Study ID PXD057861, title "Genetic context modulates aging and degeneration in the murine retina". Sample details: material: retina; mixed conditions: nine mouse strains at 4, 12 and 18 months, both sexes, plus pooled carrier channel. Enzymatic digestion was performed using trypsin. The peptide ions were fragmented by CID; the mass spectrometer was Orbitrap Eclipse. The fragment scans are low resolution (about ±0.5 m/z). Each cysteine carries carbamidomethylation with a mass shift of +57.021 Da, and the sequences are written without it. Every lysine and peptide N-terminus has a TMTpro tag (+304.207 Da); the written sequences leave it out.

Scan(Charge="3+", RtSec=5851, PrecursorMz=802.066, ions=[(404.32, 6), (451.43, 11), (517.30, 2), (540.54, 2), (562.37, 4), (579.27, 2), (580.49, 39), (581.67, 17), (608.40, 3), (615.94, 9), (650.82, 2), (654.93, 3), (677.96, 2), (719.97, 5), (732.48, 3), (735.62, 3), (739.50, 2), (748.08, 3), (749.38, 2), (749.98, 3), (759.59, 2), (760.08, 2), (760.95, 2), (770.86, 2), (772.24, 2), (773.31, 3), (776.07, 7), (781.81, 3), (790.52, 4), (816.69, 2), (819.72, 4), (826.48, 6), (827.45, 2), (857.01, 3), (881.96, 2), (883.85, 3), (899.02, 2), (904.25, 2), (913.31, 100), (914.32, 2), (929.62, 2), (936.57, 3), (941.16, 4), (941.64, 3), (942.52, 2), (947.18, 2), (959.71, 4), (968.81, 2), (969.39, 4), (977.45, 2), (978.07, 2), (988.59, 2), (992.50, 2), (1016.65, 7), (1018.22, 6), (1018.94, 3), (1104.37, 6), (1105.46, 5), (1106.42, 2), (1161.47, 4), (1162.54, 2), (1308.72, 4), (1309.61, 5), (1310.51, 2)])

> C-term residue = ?
Lysine, K.

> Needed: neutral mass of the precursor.
Evaluating 3 × (m/z − 1.00728) gives 2403.176 Da.

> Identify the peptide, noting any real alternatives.
1. VCYVDYGFCENIEK [99%]

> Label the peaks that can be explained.
404.32 → b1
451.43 → y1
562.37 → y2-H2O
580.49 → y2
581.67 → y2 isotope
654.93 → b8++
732.48 → y9++
826.48 → b4
827.45 → b4 isotope
913.31 → b12++
936.57 → y5
941.64 → b5
942.52 → b5 isotope
977.45 → b13++
1161.47 → b7
1162.54 → b7 isotope
1308.72 → b8

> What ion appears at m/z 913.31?
The annotation at m/z 913.31 is b12++, which stands for the first 12 residues (VCYVDYGFCENI), charge 2+.

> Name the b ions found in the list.
b1, b4, b5, b7, b8, b12 and b13.

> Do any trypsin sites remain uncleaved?
No missed cleavages.

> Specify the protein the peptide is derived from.
Tudor domain-containing protein 7 (Tdrd7, Q8K1H1), residues 532 to 545.